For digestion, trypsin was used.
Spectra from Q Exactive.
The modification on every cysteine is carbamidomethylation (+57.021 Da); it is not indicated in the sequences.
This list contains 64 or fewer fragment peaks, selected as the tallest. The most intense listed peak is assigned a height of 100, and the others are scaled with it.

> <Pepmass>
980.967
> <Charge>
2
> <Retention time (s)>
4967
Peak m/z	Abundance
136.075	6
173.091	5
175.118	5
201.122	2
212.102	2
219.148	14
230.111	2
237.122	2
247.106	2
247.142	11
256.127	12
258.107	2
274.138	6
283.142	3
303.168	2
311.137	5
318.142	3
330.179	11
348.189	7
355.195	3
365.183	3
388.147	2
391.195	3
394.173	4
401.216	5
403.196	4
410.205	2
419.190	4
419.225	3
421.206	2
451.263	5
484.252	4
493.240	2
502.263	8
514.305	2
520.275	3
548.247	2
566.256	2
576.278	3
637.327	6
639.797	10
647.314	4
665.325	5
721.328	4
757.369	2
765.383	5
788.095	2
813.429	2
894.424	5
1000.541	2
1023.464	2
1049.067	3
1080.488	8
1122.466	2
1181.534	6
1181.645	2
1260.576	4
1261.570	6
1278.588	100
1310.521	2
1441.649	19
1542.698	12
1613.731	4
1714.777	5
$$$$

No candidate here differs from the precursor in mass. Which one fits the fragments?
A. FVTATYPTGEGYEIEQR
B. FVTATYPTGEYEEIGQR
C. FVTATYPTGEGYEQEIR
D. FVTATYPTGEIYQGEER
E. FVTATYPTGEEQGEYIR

Chosen: E (FVTATYPTGEEQGEYIR). Matched b and y ions per candidate: 16 for A, 16 for B, 16 for C, 16 for D and 19 for E.

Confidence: almost certain, 99%
Identified fragments:
y1: 175.118
y3: 451.263
y5: 637.327
y6: 765.383
y7: 894.424
y8: 1023.464
y9: 1080.488
y10: 1181.534
y11: 1278.588
y11^2+: 639.797
y12: 1441.649
y12^2+: 721.328
y13: 1542.698
y14: 1613.731
y15: 1714.777
b2: 247.142
b3: 348.189
b4: 419.225
b5: 520.275
y11-H2O: 1260.576
y11-NH3: 1261.570
b3-H2O: 330.179
b4-H2O: 401.216
b5-H2O: 502.263
b6-H2O: 665.325
a2: 219.148
TA internal: 173.091
VT internal: 201.122
EQ-CO internal: 230.111
PTG internal: 256.127
EQ internal: 258.107
TAT internal: 274.138
YPTG internal: 419.190
imm Y: 136.075